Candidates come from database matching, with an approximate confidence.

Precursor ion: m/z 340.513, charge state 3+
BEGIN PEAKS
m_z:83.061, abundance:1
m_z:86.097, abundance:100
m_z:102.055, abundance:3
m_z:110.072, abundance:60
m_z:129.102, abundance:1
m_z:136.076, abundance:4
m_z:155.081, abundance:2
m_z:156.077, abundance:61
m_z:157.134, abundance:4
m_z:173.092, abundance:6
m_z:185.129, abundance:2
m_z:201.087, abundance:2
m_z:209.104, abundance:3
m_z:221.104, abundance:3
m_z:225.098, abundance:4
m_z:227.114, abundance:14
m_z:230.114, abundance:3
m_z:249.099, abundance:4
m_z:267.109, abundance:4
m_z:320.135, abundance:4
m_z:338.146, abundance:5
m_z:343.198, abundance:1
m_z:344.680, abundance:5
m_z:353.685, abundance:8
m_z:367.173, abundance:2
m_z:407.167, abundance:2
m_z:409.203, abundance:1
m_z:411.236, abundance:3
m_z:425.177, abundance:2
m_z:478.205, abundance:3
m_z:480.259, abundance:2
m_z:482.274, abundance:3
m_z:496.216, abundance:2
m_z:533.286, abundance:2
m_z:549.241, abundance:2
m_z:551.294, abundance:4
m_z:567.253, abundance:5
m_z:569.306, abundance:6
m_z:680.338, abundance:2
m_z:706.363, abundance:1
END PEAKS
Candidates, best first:
  IAEHSAALAH (high)
Theoretical neutral mass: 1018.5196 Da | Matched intensity: 92% | Precursor neutral mass: 1018.517 Da | Specificity: one end was not made by the enzyme
Fragment assignments: 156.077 y1; 227.114 y2; 411.236 y4; 482.274 y5; 569.306 y6; 706.363 y7; 353.685 y7++; 185.129 b2; 680.338 b7; 209.104 y2-H2O; 551.294 y6-H2O; 344.680 y7-H2O++; 409.203 y8-H2O++; 157.134 a2; 173.092 internal-AE-CO; 201.087 internal-AE; 225.098 internal-HS; 230.114 internal-SAA; 249.099 internal-EH-H2O; 267.109 internal-EH; 320.135 internal-AEH-H2O; 338.146 internal-AEH; 343.198 internal-SAAL; 367.173 internal-HSAA; 425.177 internal-AEHS; 86.097 imm(L/I); 102.055 imm(E); 110.072 imm(H)

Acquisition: Peptides were produced with trypsin as the protease. The peptide ions were fragmented by HCD.